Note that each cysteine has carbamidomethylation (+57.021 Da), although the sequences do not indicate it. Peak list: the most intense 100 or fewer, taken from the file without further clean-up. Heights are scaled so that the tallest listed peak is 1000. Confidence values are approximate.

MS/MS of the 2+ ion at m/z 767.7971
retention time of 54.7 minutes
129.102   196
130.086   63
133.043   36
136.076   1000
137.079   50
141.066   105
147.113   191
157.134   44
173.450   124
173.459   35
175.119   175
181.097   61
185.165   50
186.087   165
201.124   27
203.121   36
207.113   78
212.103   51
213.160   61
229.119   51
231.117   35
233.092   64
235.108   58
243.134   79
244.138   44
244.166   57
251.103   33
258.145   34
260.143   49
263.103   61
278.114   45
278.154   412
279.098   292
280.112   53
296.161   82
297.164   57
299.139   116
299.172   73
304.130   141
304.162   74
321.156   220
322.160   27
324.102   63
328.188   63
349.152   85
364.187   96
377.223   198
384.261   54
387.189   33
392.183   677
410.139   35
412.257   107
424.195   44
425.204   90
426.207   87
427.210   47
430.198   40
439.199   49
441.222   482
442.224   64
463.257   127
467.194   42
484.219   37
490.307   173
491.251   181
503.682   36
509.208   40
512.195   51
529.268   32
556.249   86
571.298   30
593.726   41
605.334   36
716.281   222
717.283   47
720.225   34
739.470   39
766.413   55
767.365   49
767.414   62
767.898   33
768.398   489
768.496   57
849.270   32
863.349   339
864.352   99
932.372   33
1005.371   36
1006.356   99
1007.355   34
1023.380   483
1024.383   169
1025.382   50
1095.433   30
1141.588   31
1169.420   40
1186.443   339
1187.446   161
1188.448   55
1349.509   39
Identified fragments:
- 175.119: y1 +R
- 304.162: y2 +E
- 441.222: y3 +H
- 556.249: y4 +D
- 716.281: y5 +C
- 863.349: y6 +F
- 1023.380: y7 +C
- 512.195: y7++
- 1186.443: y8 +Y
- 593.726: y8++
- 1349.509: y9 +Y
- 186.087: b3 +GGA
- 349.152: b4 +Y
- 424.195: y3-NH3
- 1005.371: y7-H2O
- 1006.356: y7-NH3
- 503.682: y7-NH3++
- 1169.420: y8-NH3
- 321.156: a4
- 207.113: int(AY-CO)
- 235.108: int(AY)
- 324.102: int(YC)
- 133.043: C(cam) immonium
- 136.076: Y immonium
- 137.079: Y immonium M+1
- 322.160: a4 M+1
- 442.224: y3 M+1
- 717.283: y5 M+1
- 864.352: y6 M+1
- 1007.355: y7-NH3 M+1
- 1024.383: y7 M+1
- 1025.382: y7 M+2
- 1187.446: y8 M+1
- 1188.448: y8 M+2
Peptide call: GGAYYCFCDHER
P(correct): 0.99
Theoretical neutral mass: 1533.5765 Da | Matched intensity: 46% | Bond coverage: 9 of 11 | Protein: Glutamate--tRNA ligase (gltX, Q8RDZ8) | Location: 107-118 | Taxon: Fusobacterium nucleatum | Measured neutral mass: 1533.580 Da | Stretches of unproven order: G1-A3

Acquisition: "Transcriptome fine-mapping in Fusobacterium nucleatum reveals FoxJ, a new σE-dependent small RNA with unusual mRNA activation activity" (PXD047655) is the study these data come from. The biological source of the sample is Fusobacterium nucleatum subsp. nucleatum ATCC 23726. The sample: strain: ATCC 23726; material: cells; genome: NZ_CP028109.1. The proteins underwent trypsin digestion. Precursors were fragmented using HCD; instrument: Orbitrap Fusion.